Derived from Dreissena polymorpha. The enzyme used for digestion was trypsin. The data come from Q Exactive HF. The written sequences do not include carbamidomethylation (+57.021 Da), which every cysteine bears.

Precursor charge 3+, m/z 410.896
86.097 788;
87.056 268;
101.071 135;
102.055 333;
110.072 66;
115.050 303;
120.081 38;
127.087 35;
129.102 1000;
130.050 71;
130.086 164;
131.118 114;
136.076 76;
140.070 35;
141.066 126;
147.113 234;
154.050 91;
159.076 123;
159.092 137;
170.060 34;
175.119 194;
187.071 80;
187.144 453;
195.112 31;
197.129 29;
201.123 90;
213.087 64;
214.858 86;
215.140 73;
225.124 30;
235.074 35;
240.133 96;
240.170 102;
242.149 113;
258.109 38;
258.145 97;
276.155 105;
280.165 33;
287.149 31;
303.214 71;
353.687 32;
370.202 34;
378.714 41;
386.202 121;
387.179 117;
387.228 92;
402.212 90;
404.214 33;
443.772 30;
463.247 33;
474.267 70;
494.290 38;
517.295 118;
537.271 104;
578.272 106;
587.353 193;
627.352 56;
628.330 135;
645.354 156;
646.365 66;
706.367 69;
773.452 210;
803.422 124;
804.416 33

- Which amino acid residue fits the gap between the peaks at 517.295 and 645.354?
  Measured gap 128.059 versus residue mass 128.059: a match to glutamine (Q).

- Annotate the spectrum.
  147.113 -> y1; 276.155 -> y2; 404.214 -> y3; 517.295 -> y4; 645.354 -> y5; 773.452 -> y6; 387.228 -> y6++; 443.772 -> y7++; 494.290 -> y8++; 115.050 -> b2; 129.102 -> y1-H2O; 130.086 -> y1-NH3; 258.145 -> y2-H2O; 386.202 -> y3-H2O; 627.352 -> y5-H2O; 628.330 -> y5-NH3; 378.714 -> y6-NH3++; 87.056 -> a2; 86.097 -> L/I immonium; 101.071 -> Q immonium; 102.055 -> E immonium

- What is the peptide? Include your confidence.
  GGETIKQLQEK
Est. probability: 99%
Probable second peptide in the scan: LQWPKDCKR (3+, m/z 410.88): 175.119 -> y1; 242.149 -> b2; 303.214 -> y2; 463.247 -> y3; 578.272 -> y4; 706.367 -> y5; 803.422 -> y6